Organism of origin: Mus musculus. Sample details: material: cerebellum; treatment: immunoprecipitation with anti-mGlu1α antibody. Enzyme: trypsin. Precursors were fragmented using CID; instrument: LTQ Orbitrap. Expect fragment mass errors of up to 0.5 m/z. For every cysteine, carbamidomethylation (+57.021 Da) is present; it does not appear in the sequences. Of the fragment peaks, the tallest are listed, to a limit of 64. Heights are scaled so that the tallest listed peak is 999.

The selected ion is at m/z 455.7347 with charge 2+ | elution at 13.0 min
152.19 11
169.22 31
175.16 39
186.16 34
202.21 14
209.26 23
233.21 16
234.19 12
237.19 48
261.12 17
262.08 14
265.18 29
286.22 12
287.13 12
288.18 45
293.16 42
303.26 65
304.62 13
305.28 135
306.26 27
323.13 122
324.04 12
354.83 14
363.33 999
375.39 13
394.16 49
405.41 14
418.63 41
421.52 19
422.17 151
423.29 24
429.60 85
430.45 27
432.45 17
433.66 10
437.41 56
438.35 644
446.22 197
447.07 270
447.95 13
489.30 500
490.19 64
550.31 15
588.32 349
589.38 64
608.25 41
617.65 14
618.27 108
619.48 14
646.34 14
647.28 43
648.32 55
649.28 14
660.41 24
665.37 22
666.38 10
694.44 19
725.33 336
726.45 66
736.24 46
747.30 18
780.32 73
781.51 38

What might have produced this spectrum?
- GQHVWQR (confidence 98%)

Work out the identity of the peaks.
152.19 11 unassigned
169.22 31 unassigned
175.16 39 y1
186.16 34 b2
202.21 14 unassigned
209.26 23 unassigned
233.21 16 unassigned
234.19 12 unassigned
237.19 48 unassigned
261.12 17 unassigned
262.08 14 unassigned
265.18 29 unassigned
286.22 12 unassigned
287.13 12 unassigned
288.18 45 unassigned
293.16 42 unassigned
303.26 65 y2
304.62 13 unassigned
305.28 135 unassigned
306.26 27 unassigned
323.13 122 b3
324.04 12 unassigned
354.83 14 unassigned
363.33 999 y5(2+)
375.39 13 unassigned
394.16 49 a4
405.41 14 unassigned
418.63 41 unassigned
421.52 19 unassigned
422.17 151 b4
423.29 24 b4 isotope
429.60 85 unassigned
430.45 27 unassigned
432.45 17 unassigned
433.66 10 unassigned
437.41 56 unassigned
438.35 644 unassigned
446.22 197 unassigned
447.07 270 unassigned
447.95 13 unassigned
489.30 500 y3
490.19 64 y3 isotope
550.31 15 unassigned
588.32 349 y4
589.38 64 y4 isotope
608.25 41 b5
617.65 14 unassigned
618.27 108 unassigned
619.48 14 unassigned
646.34 14 unassigned
647.28 43 unassigned
648.32 55 unassigned
649.28 14 unassigned
660.41 24 unassigned
665.37 22 unassigned
666.38 10 unassigned
694.44 19 unassigned
725.33 336 y5
726.45 66 y5 isotope
736.24 46 b6
747.30 18 unassigned
780.32 73 unassigned
781.51 38 unassigned

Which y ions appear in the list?
y1, y2, y3, y4 and y5.